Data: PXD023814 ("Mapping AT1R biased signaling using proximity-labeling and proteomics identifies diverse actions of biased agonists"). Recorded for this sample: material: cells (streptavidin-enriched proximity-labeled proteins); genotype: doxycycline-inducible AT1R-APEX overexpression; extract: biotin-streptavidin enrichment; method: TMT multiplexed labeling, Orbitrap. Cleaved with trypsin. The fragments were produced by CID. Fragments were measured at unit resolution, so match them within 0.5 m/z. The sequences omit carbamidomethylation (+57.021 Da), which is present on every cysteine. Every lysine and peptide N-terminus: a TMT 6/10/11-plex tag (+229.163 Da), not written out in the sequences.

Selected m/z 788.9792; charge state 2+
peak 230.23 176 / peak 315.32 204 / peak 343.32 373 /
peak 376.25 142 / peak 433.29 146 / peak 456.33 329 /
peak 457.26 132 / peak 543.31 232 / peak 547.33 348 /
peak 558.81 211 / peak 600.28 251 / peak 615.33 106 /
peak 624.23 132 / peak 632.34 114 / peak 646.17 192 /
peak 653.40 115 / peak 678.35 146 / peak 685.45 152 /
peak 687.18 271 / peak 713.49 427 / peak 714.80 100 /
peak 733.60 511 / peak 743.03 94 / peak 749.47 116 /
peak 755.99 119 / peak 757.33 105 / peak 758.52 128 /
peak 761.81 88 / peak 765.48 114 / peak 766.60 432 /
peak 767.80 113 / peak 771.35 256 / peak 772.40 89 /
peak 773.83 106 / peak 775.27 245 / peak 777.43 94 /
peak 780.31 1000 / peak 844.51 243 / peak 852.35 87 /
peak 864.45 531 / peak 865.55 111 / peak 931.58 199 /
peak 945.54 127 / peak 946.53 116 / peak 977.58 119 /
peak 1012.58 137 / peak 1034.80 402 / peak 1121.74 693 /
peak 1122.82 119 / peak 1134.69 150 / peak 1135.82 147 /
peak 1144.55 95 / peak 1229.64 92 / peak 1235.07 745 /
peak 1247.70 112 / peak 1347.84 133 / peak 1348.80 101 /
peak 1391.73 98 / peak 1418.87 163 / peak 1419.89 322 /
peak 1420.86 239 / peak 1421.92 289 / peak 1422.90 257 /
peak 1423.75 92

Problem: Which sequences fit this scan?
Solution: ILSGIMSVNGK 99%

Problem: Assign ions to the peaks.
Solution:
y_1 376.25
y_2 433.29
y_3 547.33
y_4 646.17
y_5 733.60
y_6 864.45
y_7 977.58
y_8 1034.80
y_9 1121.74
y_10 1235.07
b_1 343.32
b_2 456.33
b_3 543.31
b_4 600.28
b_5 713.49
b_6 844.51
b_7 931.58
b_9 1144.55
b_8-H2O 1012.58
a_1 315.32
precursor-H2O++ 780.31
b_2 iso1 457.26
y_6 iso1 865.55
y_9 iso1 1122.82

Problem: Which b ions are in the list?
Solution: b1, b2, b3, b4, b5, b6, b7 and b9.

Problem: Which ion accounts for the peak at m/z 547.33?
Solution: The peak at m/z 547.33 is y_3: the last 3 residues (NGK), charge 1+.

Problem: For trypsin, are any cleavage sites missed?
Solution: Missed cleavages: none.